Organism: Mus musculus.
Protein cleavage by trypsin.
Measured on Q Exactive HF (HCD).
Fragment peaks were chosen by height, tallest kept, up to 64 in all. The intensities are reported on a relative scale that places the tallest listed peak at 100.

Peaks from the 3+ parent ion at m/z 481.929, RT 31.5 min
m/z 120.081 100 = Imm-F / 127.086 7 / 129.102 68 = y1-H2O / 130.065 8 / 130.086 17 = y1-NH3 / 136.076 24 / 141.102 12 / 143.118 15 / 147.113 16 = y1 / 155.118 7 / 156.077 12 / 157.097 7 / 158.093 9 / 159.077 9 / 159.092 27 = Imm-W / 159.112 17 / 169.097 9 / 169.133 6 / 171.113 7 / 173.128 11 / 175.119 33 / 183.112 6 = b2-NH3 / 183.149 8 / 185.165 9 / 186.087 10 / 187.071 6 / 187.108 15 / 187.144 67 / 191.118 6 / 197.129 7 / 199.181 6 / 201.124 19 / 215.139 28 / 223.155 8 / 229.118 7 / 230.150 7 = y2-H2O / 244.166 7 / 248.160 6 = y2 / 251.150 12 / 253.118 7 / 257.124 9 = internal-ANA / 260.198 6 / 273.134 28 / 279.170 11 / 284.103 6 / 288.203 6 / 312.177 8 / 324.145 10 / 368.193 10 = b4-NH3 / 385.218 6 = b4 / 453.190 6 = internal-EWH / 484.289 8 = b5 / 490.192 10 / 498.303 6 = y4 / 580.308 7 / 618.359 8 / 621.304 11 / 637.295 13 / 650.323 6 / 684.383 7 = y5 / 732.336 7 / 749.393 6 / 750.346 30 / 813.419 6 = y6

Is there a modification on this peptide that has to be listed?
No, there is none to report.

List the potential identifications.
KANAVFEWHITK (firm)

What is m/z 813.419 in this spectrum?
The identity of the m/z 813.419 peak is y6: the last 6 residues (EWHITK), charge 1+.

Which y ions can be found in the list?
y1, y2, y4, y5 and y6.

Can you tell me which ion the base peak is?
Ion Imm-F is the peak at m/z 120.081: the immonium ion of phenylalanine.

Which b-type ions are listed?
b4 and b5.